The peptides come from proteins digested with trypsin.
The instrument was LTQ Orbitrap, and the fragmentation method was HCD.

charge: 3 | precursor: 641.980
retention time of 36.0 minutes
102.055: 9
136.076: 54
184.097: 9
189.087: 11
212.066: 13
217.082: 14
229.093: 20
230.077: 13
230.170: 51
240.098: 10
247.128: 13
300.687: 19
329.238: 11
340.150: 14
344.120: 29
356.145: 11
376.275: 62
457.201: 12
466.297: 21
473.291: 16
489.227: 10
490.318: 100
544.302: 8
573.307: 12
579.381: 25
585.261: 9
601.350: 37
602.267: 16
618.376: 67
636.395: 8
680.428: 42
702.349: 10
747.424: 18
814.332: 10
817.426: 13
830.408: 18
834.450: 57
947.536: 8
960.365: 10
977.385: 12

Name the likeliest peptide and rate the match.
NNDLQDNYLSEQNK[+229.1629]
Match confidence: 99%

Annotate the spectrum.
{"y2": 490.318, "y3": 618.376, "y1": 376.275, "y5": 834.450, "Imm-Y": 136.076, "cleaved tag": 230.170, "y3-NH3": 601.350, "b3": 344.120, "b2": 229.093, "y4": 747.424, "y2-NH3": 473.291, "int SE": 217.082, "y5-NH3": 817.426, "b2-NH3": 212.066, "int ND": 230.077, "b4": 457.201, "int SE-CO": 189.087, "b8-NH3": 960.365, "b7": 814.332, "b5": 585.261, "Imm-E": 102.055, "y6": 947.536}

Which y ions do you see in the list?
y1, y2, y3, y4, y5 and y6.

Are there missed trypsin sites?
No site was missed.